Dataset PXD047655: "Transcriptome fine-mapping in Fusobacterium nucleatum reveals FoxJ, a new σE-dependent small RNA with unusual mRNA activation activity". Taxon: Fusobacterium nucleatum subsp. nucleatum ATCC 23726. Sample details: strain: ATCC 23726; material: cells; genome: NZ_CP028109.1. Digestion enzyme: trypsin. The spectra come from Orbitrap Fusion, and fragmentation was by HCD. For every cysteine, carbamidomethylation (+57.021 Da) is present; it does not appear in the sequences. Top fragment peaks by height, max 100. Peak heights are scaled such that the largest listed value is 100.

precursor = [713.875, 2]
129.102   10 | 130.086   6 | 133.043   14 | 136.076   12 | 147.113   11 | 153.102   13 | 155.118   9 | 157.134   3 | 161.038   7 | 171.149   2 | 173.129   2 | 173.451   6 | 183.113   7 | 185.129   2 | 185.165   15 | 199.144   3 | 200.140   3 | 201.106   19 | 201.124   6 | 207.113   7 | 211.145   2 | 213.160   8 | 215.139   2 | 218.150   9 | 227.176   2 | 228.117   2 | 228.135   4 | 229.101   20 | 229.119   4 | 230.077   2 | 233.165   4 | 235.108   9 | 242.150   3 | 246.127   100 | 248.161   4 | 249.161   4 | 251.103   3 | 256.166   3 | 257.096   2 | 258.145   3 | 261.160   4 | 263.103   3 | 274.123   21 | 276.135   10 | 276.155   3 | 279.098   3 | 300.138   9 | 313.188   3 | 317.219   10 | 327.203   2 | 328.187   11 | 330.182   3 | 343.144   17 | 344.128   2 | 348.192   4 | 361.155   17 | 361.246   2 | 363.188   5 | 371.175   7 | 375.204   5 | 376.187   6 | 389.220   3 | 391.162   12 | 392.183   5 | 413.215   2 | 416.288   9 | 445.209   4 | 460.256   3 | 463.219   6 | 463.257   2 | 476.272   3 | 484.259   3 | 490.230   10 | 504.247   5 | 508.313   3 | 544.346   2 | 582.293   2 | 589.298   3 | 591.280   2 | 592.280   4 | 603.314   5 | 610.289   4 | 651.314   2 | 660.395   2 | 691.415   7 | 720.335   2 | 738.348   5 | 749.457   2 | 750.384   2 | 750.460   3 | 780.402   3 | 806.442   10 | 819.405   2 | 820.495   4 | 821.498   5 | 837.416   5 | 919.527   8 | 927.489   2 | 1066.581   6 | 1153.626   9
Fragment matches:
147.113,y1
218.150,y2
317.219,y3
416.288,y4
544.346,y5
691.415,y6
806.442,y7
919.527,y8
1153.626,y10
274.123,b2
361.155,b3
129.102,y1-H2O
130.086,y1-NH3
200.140,y2-H2O
201.124,y2-NH3
343.144,b3-H2O
133.043,a1
246.127,a2
327.203,int. QVV
330.182,int. LSF-H2O
348.192,int. LSF
375.204,int. FQV
376.187,int. FLD
391.162,int. DFQ
463.219,int. SFLD
490.230,int. DFQV
504.247,int. LDFQ
Interpretation: CLSFLDFQVVAK
Probability: 55%
Could also be: CISFLDFQVVAK (20%); CLSFIDFQVVAK (20%)
These differ only by I and L, which have the same mass.
Neutral mass: 1425.735 Da